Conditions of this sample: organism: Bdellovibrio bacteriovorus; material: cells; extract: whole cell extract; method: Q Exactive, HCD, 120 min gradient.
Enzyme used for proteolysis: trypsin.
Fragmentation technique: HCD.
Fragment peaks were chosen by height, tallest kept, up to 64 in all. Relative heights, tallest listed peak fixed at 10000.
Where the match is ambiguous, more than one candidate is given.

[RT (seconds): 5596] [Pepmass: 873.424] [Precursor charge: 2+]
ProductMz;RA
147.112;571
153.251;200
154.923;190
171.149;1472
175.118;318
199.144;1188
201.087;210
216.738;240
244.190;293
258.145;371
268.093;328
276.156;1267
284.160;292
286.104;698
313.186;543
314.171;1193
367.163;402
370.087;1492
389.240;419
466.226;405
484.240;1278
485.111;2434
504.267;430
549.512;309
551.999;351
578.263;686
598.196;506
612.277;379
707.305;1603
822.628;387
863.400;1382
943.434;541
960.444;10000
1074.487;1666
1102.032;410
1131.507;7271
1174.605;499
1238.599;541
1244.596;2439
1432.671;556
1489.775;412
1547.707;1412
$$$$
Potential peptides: no confident match
Neutral mass: 1744.833 Da